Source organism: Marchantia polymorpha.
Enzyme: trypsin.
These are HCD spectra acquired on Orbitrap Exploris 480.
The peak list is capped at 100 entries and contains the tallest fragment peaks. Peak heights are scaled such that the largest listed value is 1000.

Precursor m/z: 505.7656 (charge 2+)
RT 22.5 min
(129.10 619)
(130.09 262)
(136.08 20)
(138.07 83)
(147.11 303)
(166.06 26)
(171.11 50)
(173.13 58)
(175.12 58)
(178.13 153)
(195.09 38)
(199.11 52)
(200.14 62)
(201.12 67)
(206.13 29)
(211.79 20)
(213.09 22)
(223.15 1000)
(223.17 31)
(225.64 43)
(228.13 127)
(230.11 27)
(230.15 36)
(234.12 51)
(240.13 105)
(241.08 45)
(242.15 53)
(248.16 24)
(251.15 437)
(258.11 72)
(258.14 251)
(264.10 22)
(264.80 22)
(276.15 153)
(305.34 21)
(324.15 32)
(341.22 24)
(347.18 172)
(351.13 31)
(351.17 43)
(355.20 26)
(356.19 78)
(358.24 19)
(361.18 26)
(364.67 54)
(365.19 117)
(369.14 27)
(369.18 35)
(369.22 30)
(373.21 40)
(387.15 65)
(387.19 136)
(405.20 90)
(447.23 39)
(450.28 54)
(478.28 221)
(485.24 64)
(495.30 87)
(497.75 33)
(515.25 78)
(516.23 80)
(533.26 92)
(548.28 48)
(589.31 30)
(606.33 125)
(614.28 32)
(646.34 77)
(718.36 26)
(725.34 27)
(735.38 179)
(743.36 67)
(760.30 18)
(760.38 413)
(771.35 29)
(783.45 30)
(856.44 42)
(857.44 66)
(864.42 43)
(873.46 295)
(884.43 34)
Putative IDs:
  HINIQEEK (0.99)
Share of listed intensity explained: 76%; Bonds covered: 7 of 7; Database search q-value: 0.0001; Observed mass: 1009.517 Da
Peak annotations: y(1) 147.11, y(2) 276.15, y(3) 405.20, y(4) 533.26, y(5) 646.34, y(6) 760.38, y(7) 873.46, b(2) 251.15, b(3) 365.19, b(4) 478.28, b(5) 606.33, b(6) 735.38, b(7) 864.42, y(1)-H2O 129.10, y(1)-NH3 130.09, y(2)-H2O 258.14, y(3)-H2O 387.19, y(4)-H2O 515.25, y(4)-NH3 516.23, y(6)-NH3 743.36, y(7)-NH3 856.44, b(3)-H2O 347.18, b(5)-NH3 589.31, a(2) 223.15, a(4) 450.28, internal-IN-CO 200.14, internal-IN 228.13, internal-QE-CO 230.11, internal-IQ 242.15, internal-QE 258.11, internal-INI 341.22, internal-NIQ 356.19, internal-QEE-H2O 369.14, internal-QEE 387.15, internal-NIQE 485.24